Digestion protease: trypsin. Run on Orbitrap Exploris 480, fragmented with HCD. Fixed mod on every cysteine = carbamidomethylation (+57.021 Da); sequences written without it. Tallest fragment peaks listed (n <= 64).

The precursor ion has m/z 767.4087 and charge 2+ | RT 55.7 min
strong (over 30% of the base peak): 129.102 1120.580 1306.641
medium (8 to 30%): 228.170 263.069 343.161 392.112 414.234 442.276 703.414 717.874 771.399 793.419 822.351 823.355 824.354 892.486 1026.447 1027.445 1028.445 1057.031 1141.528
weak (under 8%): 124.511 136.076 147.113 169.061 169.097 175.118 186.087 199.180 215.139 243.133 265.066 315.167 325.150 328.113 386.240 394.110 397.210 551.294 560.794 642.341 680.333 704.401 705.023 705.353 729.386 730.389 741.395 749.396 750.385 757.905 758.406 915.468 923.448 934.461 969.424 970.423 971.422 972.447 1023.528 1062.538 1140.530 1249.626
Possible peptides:
* VKGEPMVIEYNVR [0.99]
Mods: none
Chemical formula: C68H112N18O20S
Calculated mass: 1532.8021 Da
Precursor mass error: +0.5 ppm
Matched intensity: 42%
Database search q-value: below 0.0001
Ions assigned:
ion	m/z
y_1	175.118
y_4	551.294
y_5	680.333
y_6	793.419
y_6 2+	397.210
y_7	892.486
y_8	1023.528
y_9	1120.580
y_9 2+	560.794
y_10	1249.626
y_11	1306.641
y_12 2+	717.874
b_2	228.170
b_4	414.234
b_7	741.395
a_4	386.240
prec-H2O 2+	758.406
internal KGE	315.167
Imm-Y	136.076
Likely co-fragmented peptide: M(+15.99)DELGFGNCTNTR (2+), giving b_2 263.069, b_3 392.112, y_7 822.351, y_8 969.424, y_9 1026.447